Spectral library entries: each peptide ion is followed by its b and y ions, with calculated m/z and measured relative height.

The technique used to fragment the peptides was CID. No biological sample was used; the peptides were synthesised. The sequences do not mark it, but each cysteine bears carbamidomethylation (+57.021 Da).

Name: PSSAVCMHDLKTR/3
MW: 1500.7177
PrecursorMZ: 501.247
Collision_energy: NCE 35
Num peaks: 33
175.1190 2 y(1)+
185.0921 4 b(2)+
259.1765 4 y(4)++
272.1241 1 b(3)+
276.1666 2 y(2)+
316.6899 1 y(5)++
343.1612 2 b(4)+
385.2194 5 y(6)++
404.2616 3 y(3)+
435.6835 3 b(8)++
442.2296 2 b(5)+
450.7396 1 y(7)++
493.1969 2 b(9)++
517.3456 7 y(4)+
530.7549 15 y(8)++
549.7390 1 b(10)++
580.2892 14 y(9)++
602.2603 1 b(6)+
613.7864 1 b(11)++
615.8077 17 y(10)++
632.3726 8 y(5)+
659.3237 56 y(11)++
664.3103 2 b(12)++
702.8398 100 y(12)++
733.3008 1 b(7)+
769.4315 4 y(6)+
870.3597 1 b(8)+
900.4720 2 y(7)+
985.3866 1 b(9)+
1060.5027 2 y(8)+
1098.4707 1 b(10)+
1159.5710 1 y(9)+
1230.6082 1 y(10)+

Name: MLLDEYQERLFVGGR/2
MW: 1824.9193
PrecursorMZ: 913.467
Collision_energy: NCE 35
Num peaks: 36
289.1619 5 y(3)+
358.2159 3 b(3)+
388.2303 7 y(4)+
467.2669 1 y(8)++
473.2428 2 b(4)+
531.2961 2 y(9)++
535.2987 14 y(5)+
589.7792 1 b(9)++
602.2854 2 b(5)+
612.8278 28 y(10)++
646.3212 2 b(10)++
648.3828 27 y(6)+
677.3491 100 y(11)++
734.8626 12 y(12)++
765.3488 1 b(6)+
769.3896 1 b(12)++
791.4046 4 y(13)++
797.9003 1 b(13)++
804.4839 15 y(7)+
826.4111 1 b(14)++
847.9467 4 y(14)++
893.4073 2 b(7)+
933.5265 1 y(8)+
1022.4500 3 b(8)+
1061.5851 1 y(9)+
1178.5510 9 b(9)+
1224.6484 1 y(10)+
1291.6351 4 b(10)+
1353.6909 1 y(11)+
1438.7035 7 b(11)+
1468.7179 1 y(12)+
1537.7720 8 b(12)+
1581.8020 1 y(13)+
1594.7933 2 b(13)+
1651.8148 6 b(14)+
1694.8860 1 y(14)+

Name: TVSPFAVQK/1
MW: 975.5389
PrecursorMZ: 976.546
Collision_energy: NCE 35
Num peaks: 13
275.1714 1 y(2)+
288.1554 1 b(3)+
374.2398 13 y(3)+
385.2082 3 b(4)+
445.2769 15 y(4)+
532.2766 1 b(5)+
592.3453 4 y(5)+
603.3137 13 b(6)+
689.3981 100 y(6)+
702.3821 16 b(7)+
776.4301 76 y(7)+
830.4407 12 b(8)+
875.4985 1 y(8)+

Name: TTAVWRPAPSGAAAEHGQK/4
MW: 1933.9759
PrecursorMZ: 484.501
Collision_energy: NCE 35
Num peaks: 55
147.1128 1 y(1)+
157.0888 1 y(4)+++
200.1030 1 y(5)+++
203.1026 4 b(2)+
235.1295 1 y(4)++
247.4610 1 y(7)+++
271.1401 1 y(8)+++
274.1397 1 b(3)+
275.1714 1 y(2)+
290.1472 1 y(9)+++
299.6508 1 y(5)++
319.1579 1 y(10)+++
332.1928 1 y(3)+
335.1694 1 y(6)++
351.5088 1 y(11)+++
358.1979 1 b(6)++
370.6879 1 y(7)++
373.2082 1 b(4)+
375.1879 1 y(12)+++
406.2065 1 y(8)++
406.7243 1 b(7)++
407.5388 1 y(13)+++
434.7172 1 y(9)++
442.2429 2 b(8)++
459.5725 2 y(14)+++
469.2518 100 y(4)+
478.2332 5 y(10)++
490.7693 1 b(9)++
521.5989 12 y(15)+++
526.7596 2 y(11)++
534.2853 1 b(10)++
535.2707 1 b(16)+++
554.2778 1 b(17)+++
554.6218 11 y(16)+++
559.2875 1 b(5)+
562.2782 1 y(12)++
562.7960 1 b(11)++
598.2944 1 y(5)+
598.3146 1 b(12)++
610.8046 4 y(13)++
611.9833 7 y(18)+++
633.8331 1 b(13)++
669.3315 1 y(6)+
669.3517 1 b(14)++
688.8551 1 y(14)++
733.8730 1 b(15)++
740.3686 1 y(7)+
781.8948 1 y(15)++
811.4057 1 y(8)+
812.4413 1 b(7)+
831.4290 1 y(16)++
868.4272 1 y(9)+
883.4785 1 b(8)+
955.4592 1 y(10)+
980.5312 1 b(9)+

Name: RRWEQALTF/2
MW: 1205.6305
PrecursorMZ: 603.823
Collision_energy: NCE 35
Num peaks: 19
267.1339 29 y(2)+
313.2095 18 b(2)+
314.6693 18 b(4)++
378.6986 37 b(5)++
380.2180 3 y(3)+
414.2172 60 b(6)++
451.2551 1 y(4)+
470.7592 70 b(7)++
499.2888 100 b(3)+
521.2831 93 b(8)++
579.3137 9 y(5)+
628.3314 24 b(4)+
708.3563 1 y(6)+
756.3900 3 b(5)+
827.4271 4 b(6)+
894.4356 2 y(7)+
940.5112 6 b(7)+
1041.5588 1 b(8)+
1050.5367 4 y(8)+